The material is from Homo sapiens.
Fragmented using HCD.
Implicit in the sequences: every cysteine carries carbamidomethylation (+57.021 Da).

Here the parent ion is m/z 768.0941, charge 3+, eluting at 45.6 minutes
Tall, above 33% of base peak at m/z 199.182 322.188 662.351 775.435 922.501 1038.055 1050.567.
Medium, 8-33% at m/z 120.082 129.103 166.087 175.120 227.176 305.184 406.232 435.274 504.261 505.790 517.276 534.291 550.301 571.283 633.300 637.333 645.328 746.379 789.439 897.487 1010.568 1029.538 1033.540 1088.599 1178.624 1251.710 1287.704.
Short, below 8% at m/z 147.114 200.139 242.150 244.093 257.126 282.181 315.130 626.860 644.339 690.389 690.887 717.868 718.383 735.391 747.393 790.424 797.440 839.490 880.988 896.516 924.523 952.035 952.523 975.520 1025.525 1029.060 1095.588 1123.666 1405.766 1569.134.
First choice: [Acetyl]-TKELRQVNLQQFIQQTGTK, high
Calculated mass: 2301.2441 Da | Error: +7.1 ppm | Explained intensity: 35% | Protein match: Ras association domain-containing protein 8 (RASSF8, Q8NHQ8) | Taxon: Homo sapiens | Observed mass: 2301.260 Da | Order not shown by the fragments: T1-V7, N8-L9, G17-T18
Peak labels: 147.114 y1 +K; 305.184 y3 +GT; 406.232 y4 +T; 534.291 y5 +Q; 662.351 y6 +Q; 775.435 y7 +I; 922.501 y8 +F; 1050.567 y9 +Q; 1178.624 y10 +Q; 1405.766 y12 +NL; 626.860 b10++; 690.887 b11++ +Q; 129.103 y1-H2O; 644.339 y6-H2O; 645.328 y6-NH3; 1033.540 y9-NH3; 517.276 y9-NH3++; 120.082 immonium F